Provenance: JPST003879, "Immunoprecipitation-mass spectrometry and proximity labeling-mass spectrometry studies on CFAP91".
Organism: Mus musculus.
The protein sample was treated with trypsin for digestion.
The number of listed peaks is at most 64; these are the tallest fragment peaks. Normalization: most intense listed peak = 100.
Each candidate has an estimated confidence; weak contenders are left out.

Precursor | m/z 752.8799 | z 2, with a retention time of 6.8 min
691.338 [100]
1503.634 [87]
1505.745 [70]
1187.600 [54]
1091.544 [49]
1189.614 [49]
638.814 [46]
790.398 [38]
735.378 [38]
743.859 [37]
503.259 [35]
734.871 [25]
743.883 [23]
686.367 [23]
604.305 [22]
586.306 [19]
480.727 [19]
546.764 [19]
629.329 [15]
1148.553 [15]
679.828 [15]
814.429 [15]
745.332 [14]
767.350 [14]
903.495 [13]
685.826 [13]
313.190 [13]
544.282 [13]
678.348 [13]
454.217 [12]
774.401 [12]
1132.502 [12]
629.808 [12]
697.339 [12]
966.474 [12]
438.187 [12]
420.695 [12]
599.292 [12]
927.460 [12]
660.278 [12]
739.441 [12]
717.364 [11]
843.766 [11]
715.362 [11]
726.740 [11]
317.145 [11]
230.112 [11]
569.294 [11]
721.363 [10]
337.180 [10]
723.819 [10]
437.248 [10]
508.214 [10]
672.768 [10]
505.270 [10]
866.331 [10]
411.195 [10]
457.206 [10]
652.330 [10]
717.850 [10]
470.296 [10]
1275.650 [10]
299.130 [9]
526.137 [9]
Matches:
#1 (cam)-ATSPSTLVSTGPSSR - 0.45
#2 anything else - 0.55
Annotation:
  691.338 y7
  790.398 y8
  503.259 y5
  743.883 prec-H2O(2+)
  604.305 y6
  629.329 y13-H2O(2+)
  814.429 b8
  903.495 y9
  629.808 y13-NH3(2+)
  697.339 b7-H2O
  715.362 b7
  317.145 b3
  230.112 b2
  1275.650 y13
  299.130 b3-H2O